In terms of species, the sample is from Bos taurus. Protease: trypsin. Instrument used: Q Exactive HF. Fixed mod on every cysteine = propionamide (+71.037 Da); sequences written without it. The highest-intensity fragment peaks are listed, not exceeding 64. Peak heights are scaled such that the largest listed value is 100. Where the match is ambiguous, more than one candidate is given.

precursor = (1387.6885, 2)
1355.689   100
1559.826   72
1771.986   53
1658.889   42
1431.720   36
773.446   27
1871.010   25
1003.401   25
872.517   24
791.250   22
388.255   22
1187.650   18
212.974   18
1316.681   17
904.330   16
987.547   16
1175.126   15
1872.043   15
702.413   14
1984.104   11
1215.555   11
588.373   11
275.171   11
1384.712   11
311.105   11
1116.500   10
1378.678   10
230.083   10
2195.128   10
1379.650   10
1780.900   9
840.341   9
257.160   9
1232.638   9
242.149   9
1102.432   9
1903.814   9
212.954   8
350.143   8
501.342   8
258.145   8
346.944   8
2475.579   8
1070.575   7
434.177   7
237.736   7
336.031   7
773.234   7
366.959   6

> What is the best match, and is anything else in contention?
1. YM[Oxidation]DSYDIVLVKDESLDVANSILQK: almost certain, 99%

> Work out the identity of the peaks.
internal-LQ = 242.149, y2-H2O = 257.160, y2-NH3 = 258.145, y2 = 275.171, b2 = 311.105, y3 = 388.255, y4 = 501.342, y5 = 588.373, y6 = 702.413, b6-H2O = 773.234, y7 = 773.446, b6 = 791.250, b7-CH4SO = 840.341, y8 = 872.517, b7 = 904.330, y9 = 987.547, b8 = 1003.401, b9 = 1116.500, y21++ = 1175.126, y11 = 1187.650, b10 = 1215.555, y22++ = 1232.638, y12 = 1316.681, prec-CH4SO++ = 1355.689, prec-H2O++ = 1378.678, y13 = 1431.720, y14 = 1559.826, y15 = 1658.889, y16 = 1771.986, y18 = 1984.104

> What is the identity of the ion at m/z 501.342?
m/z: 501.342 | Ion: y4 | Description: the last 4 residues (ILQK), charge 1+